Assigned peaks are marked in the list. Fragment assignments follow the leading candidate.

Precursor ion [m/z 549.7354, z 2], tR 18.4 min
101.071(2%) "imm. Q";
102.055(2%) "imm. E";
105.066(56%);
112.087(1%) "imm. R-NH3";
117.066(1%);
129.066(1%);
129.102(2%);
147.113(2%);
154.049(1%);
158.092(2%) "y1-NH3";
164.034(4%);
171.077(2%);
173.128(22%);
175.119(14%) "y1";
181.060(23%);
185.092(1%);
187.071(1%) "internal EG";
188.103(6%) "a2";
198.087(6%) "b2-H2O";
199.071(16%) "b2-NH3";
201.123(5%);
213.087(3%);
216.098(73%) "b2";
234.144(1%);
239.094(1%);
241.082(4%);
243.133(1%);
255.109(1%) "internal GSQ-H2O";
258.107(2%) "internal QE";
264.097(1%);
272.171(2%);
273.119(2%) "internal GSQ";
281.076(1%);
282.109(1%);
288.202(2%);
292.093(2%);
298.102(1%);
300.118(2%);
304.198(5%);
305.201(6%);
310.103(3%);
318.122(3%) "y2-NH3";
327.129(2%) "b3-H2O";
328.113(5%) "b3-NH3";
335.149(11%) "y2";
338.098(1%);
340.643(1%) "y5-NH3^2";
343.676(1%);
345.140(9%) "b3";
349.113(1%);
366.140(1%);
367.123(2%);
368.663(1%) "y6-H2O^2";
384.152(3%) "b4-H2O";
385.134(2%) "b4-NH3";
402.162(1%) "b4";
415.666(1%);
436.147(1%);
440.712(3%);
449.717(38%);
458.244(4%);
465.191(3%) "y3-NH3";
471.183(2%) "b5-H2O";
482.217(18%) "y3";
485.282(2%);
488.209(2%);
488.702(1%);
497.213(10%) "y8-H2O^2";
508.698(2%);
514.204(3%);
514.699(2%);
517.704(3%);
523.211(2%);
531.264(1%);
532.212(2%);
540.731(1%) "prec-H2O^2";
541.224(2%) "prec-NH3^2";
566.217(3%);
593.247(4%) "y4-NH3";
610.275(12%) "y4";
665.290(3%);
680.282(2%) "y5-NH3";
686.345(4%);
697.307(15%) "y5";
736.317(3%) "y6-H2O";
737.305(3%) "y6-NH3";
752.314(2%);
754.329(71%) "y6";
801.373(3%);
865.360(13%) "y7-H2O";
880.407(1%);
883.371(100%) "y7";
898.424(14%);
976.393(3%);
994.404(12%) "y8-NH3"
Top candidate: SQEGSQFC(+57.02)R, 99%
Mods: carbamidomethylation on C8; Molecular formula: C43H67N15O17S; Precursor error: +0.2 ppm; Bond coverage: 7 of 8; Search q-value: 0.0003; Residues whose order the peaks leave open: S1-Q2

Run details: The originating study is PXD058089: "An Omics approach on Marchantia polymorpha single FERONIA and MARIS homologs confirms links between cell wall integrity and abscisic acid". The origin of the sample is Marchantia polymorpha. Sample conditions: run type: fraction series; material: thallus with rhizoids; pooled conditions: Tak-1, Tak-2, Mpfer-1, Mpmri-1; extract: strong cation exchange fractionation; fraction: SCX fraction 5. Digestion was done with trypsin. Setup: Q Exactive Plus, HCD.